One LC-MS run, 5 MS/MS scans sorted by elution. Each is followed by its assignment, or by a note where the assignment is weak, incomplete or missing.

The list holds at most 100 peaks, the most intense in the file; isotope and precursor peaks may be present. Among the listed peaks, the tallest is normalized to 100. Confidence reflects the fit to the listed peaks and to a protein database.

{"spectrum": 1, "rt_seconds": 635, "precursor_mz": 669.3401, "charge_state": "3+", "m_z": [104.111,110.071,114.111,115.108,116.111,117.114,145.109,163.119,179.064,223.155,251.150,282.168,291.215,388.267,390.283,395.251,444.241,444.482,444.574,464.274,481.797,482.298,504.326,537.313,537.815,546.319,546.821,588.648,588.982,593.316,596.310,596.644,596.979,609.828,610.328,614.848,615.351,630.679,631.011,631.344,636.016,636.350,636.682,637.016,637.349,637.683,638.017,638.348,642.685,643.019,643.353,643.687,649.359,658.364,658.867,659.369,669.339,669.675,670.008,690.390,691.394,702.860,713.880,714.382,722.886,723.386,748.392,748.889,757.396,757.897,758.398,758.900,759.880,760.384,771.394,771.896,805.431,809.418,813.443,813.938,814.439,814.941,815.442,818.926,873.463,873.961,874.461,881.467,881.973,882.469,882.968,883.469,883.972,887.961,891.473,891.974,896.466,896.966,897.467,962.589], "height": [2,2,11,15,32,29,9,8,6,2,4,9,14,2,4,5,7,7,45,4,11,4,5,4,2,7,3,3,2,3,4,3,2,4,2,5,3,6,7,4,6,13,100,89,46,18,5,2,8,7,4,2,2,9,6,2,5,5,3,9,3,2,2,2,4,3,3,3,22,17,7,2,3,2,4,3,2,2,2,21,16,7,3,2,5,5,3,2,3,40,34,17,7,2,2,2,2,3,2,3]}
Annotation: 291.215 y1 +K[iTRAQ4plex], 390.283 y2 +V, 504.326 y3 +N, 690.390 y5 +GE, 962.589 y6 +K[iTRAQ4plex], 481.797 y6²⁺, 546.319 y7²⁺ +E, 614.848 y8²⁺ +H, 658.364 y9²⁺ +S, 722.886 y10²⁺ +E, 282.168 b1 +[iTRAQ4plex]-H, 395.251 b2 +I, 615.351 y4-H2O, 537.313 y7-H2O²⁺, 649.359 y9-H2O²⁺, 713.880 y10-H2O²⁺, 757.396 y11-H3PO4²⁺, 813.938 y12-H3PO4²⁺, 464.274 b3-H3PO4, 593.316 b4-H3PO4, 609.828 b8-H3PO4²⁺, 702.860 b10-H3PO4²⁺, 759.880 b11-H3PO4²⁺, 809.418 b12-H3PO4²⁺, 636.682 precursor-H3PO4³⁺, 669.339 precursor³⁺, 110.071 imm H, 145.109 tag ion, 114.111 tag reporter, 115.108 tag reporter, 116.111 tag reporter, 117.114 tag reporter, 482.298 y6²⁺+i, 537.815 y7-H2O²⁺+i, 546.821 y7²⁺+i, 610.328 b8-H3PO4²⁺+i, 637.016 precursor-H3PO4³⁺+i, 637.349 precursor-H3PO4³⁺+2i, 637.683 precursor-H3PO4³⁺+3i, 658.867 y9²⁺+i, 659.369 y9²⁺+2i, 669.675 precursor³⁺+i, 670.008 precursor³⁺+2i, 691.394 y5+i, 714.382 y10-H2O²⁺+i, 723.386 y10²⁺+i, 757.897 y11-H3PO4²⁺+i, 758.398 y11-H3PO4²⁺+2i, 758.900 y11-H3PO4²⁺+3i, 760.384 b11-H3PO4²⁺+i, 814.439 y12-H3PO4²⁺+i, 814.941 y12-H3PO4²⁺+2i, 815.442 y12-H3PO4²⁺+3i
Proposed peptides:
1. [iTRAQ4plex]-HIS[Phospho]ESHEK[iTRAQ4plex]GENVK[iTRAQ4plex] - toss-up, 50%
2. [iTRAQ4plex]-HISES[Phospho]HEK[iTRAQ4plex]GENVK[iTRAQ4plex] - toss-up, 45%
The site of the modification is ambiguous.

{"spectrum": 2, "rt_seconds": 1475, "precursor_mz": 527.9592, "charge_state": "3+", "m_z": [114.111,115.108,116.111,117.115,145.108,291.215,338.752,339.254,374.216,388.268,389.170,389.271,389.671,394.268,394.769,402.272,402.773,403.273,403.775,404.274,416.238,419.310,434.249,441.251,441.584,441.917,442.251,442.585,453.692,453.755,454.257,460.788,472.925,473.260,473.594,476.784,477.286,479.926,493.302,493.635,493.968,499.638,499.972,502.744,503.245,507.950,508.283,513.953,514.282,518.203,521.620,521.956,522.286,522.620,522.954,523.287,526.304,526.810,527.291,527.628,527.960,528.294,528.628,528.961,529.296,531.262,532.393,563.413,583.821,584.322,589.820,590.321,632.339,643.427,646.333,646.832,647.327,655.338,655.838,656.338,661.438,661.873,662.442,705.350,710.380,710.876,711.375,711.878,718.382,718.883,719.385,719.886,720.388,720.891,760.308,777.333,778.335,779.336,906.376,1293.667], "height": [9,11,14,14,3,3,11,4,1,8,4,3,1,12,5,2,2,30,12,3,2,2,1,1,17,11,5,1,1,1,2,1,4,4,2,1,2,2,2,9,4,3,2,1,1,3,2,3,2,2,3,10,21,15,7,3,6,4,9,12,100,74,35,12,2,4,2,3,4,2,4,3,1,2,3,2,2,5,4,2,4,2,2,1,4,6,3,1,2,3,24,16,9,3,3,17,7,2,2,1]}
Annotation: 291.215 y1 +K[iTRAQ4plex], 563.413 y2 +K[iTRAQ4plex], 338.752 y3²⁺ +L, 403.273 y4²⁺ +E, 460.788 y5²⁺ +D, 526.304 y6²⁺ +M, 583.821 y7²⁺ +D, 661.873 y8²⁺ +R, 441.584 y8³⁺, 416.238 b2 +[iTRAQ4plex]-DR, 531.262 b3 +D, 777.333 b5 +MD, 389.170 b5²⁺, 906.376 b6 +E, 453.692 b6²⁺, 646.333 b8²⁺ +LK[iTRAQ4plex], 394.268 y4-H2O²⁺, 760.308 b5-NH3, 521.956 precursor-H2O³⁺, 522.286 precursor-NH3³⁺, 527.960 precursor³⁺, 518.203 internal RDMD, 145.108 tag ion, 114.111 tag reporter, 115.108 tag reporter, 116.111 tag reporter, 117.115 tag reporter, 339.254 y3²⁺+i, 389.671 b5²⁺+i, 394.769 y4-H2O²⁺+i, 403.775 y4²⁺+i, 404.274 y4²⁺+2i, 441.917 y8³⁺+i, 442.251 y8³⁺+2i, 442.585 y8³⁺+3i, 522.620 precursor-NH3³⁺+i, 522.954 precursor-NH3³⁺+2i, 523.287 precursor-NH3³⁺+3i, 526.810 y6²⁺+i, 528.294 precursor³⁺+i, 528.628 precursor³⁺+2i, 528.961 precursor³⁺+3i, 584.322 y7²⁺+i, 646.832 b8²⁺+i, 647.327 b8²⁺+2i, 778.335 b5+i, 779.336 b5+2i
Proposed peptides:
1. [iTRAQ4plex]-DRDMDELK[iTRAQ4plex]K[iTRAQ4plex] - very likely, 95%

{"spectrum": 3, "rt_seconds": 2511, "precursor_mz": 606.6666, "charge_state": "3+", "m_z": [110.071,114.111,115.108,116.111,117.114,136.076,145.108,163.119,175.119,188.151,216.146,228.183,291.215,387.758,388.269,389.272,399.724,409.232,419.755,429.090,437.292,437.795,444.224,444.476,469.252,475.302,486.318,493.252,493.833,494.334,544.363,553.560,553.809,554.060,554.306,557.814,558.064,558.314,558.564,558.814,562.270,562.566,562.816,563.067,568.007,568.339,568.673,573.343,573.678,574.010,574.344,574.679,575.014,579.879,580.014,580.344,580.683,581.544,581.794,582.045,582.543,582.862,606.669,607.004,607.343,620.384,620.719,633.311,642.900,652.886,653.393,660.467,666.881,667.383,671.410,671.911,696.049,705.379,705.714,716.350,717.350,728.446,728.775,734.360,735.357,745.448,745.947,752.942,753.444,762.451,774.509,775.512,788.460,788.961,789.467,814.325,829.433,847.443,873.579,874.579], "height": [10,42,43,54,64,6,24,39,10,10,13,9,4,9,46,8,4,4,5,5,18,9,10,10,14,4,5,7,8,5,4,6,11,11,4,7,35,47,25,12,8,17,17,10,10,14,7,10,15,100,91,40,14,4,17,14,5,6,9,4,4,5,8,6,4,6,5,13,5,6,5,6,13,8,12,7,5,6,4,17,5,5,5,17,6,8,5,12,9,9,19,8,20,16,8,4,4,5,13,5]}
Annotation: 291.215 y1 +K[iTRAQ4plex], 388.269 y2 +P, 660.467 y3 +K[iTRAQ4plex], 774.509 y4 +N, 387.758 y4²⁺, 873.579 y5 +V, 437.292 y5²⁺, 493.833 y6²⁺ +I, 544.363 y7²⁺ +T, 579.879 y8²⁺ +A, 216.146 b1 +[iTRAQ4plex]-A, 493.252 b4 +YGG, 642.900 y10-H3PO4²⁺, 671.410 y11-H3PO4²⁺, 752.942 y12-H3PO4²⁺, 562.270 b5-H3PO4, 633.311 b6-H3PO4, 734.360 b7-H3PO4, 814.325 b7-H2O, 847.443 b8-H3PO4, 666.881 b11-H3PO4²⁺, 188.151 a1, 574.010 precursor-H3PO4³⁺, 606.669 precursor³⁺, 486.318 internal VNK[iTRAQ4plex], 136.076 imm Y, 145.108 tag ion, 114.111 tag reporter, 115.108 tag reporter, 116.111 tag reporter, 117.114 tag reporter, 389.272 y2+i, 437.795 y5²⁺+i, 494.334 y6²⁺+i, 574.344 precursor-H3PO4³⁺+i, 574.679 precursor-H3PO4³⁺+2i, 575.014 precursor-H3PO4³⁺+3i, 607.004 precursor³⁺+i, 607.343 precursor³⁺+2i, 667.383 b11-H3PO4²⁺+i, 671.911 y11-H3PO4²⁺+i, 735.357 b7-H3PO4+i, 753.444 y12-H3PO4²⁺+i, 775.512 y4+i, 874.579 y5+i
Proposed peptides:
1. [iTRAQ4plex]-AYGGS[Phospho]ATIVNK[iTRAQ4plex]PK[iTRAQ4plex] - very likely, 90%

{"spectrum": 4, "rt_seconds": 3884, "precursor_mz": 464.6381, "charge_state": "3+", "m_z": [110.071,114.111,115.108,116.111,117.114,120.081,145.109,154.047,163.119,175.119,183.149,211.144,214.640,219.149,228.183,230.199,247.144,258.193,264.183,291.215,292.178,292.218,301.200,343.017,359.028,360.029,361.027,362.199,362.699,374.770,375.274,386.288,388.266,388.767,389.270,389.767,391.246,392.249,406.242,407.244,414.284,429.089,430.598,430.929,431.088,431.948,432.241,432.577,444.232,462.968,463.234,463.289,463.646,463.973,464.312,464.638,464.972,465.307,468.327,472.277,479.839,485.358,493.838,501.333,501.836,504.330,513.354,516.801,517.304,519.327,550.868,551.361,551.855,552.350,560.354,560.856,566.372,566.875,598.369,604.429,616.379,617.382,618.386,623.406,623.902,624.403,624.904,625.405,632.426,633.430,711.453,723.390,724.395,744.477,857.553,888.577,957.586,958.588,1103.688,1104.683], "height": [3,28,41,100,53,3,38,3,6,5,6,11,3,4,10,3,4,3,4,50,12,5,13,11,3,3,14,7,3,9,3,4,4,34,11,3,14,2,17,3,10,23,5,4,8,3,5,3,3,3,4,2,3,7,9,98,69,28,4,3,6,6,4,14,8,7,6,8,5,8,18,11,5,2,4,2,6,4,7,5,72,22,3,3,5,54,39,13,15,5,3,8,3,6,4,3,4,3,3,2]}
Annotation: 291.215 y1 +K[iTRAQ4plex], 406.242 y2 +D, 519.327 y3 +I, 616.379 y4 +P, 888.577 y5 +K[iTRAQ4plex], 501.333 y6²⁺ +I, 550.868 y7²⁺ +V, 292.178 b1 +[iTRAQ4plex]-F, 391.246 b2 +V, 504.330 b3 +I, 388.767 b4²⁺ +K[iTRAQ4plex], 493.838 b6²⁺ +PI, 598.369 y4-H2O, 264.183 a1, 464.638 precursor³⁺, 485.358 internal VIK[iTRAQ4plex], 120.081 imm F, 145.109 tag ion, 114.111 tag reporter, 115.108 tag reporter, 116.111 tag reporter, 117.114 tag reporter, 292.218 y1+i, 389.270 b4²⁺+i, 389.767 b4²⁺+2i, 392.249 b2+i, 407.244 y2+i, 464.972 precursor³⁺+i, 465.307 precursor³⁺+2i, 501.836 y6²⁺+i, 551.361 y7²⁺+i, 551.855 y7²⁺+2i, 552.350 y7²⁺+3i, 617.382 y4+i, 618.386 y4+2i
Proposed peptides:
1. [iTRAQ4plex]-FVIK[iTRAQ4plex]PIDK[iTRAQ4plex] - very likely, 95%

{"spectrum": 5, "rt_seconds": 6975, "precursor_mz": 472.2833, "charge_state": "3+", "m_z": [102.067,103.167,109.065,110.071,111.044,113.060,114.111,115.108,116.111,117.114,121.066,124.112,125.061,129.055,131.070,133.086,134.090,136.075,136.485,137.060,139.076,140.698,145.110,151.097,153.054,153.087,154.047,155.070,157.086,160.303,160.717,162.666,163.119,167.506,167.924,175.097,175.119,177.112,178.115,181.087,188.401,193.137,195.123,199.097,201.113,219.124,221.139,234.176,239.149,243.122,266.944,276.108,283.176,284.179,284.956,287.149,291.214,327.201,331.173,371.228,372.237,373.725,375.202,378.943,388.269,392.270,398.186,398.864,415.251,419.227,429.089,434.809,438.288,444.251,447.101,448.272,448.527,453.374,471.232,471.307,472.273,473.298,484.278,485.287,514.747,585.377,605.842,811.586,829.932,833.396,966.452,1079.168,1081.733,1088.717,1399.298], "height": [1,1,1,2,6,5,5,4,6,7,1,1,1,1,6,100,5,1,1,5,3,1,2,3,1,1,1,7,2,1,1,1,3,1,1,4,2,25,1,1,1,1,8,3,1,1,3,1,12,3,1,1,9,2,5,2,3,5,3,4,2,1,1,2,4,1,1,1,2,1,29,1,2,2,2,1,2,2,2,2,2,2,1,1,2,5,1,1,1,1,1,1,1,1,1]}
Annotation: none made
Proposed peptides: none found

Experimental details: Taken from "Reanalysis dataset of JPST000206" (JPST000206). This one is from Homo sapiens. Quantitative phosphoproteomics comparing a metastatic clone of the colorectal cancer cell line HCT116 with its non-metastatic parent clone. Sample conditions: strain: HCT116; material: cells; extract: IMAC phosphopeptide enrichment; itraq mix: metastatic clone (116, 117) and non-metastatic parent clone (114, 115). The digesting enzyme was trypsin. Note that the instrument was LTQ Orbitrap Velos.